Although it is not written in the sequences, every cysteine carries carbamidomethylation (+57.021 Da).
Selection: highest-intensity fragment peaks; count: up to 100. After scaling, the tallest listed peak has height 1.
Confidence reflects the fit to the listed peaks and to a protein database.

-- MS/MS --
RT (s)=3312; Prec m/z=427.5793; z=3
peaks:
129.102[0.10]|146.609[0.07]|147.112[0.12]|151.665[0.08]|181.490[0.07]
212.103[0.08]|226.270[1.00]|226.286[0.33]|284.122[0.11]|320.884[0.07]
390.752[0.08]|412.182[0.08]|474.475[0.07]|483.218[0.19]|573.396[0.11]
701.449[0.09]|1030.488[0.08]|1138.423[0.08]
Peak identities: y1 +K (147.112) | y5 (573.396) | y6 +Q (701.449) | b3 +GPE (284.122) | b5 +GA (412.182) | b6 +A (483.218) | y1-H2O (129.102) | y7-H2O^2 (390.752)
Peptide matches:
#1 GPEGAAPQTVLIK: secure, 99%
Mods: none
Calculated monoisotopic mass: 1279.7136 Da
Precursor error: +1.9 ppm
Intensity explained: 31%
Bonds covered: 6 of 12
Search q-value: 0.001
Source protein: Eukaryotic translation initiation factor 3 subunit 7 (CHLRE_05g242300v5, A0A2K3DSI2)
Residues: 375-387
Order not shown by the fragments: G1-E3, G4-A5, T9-I12

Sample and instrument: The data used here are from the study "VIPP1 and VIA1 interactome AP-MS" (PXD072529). Species listed for the study: Synechocystis sp. PCC 6803 and Chlamydomonas reinhardtii. Experimental condition: extract: co-immunoprecipitation eluate, in-gel trypsin digest. Digestion: trypsin. Ions fragmented via HCD.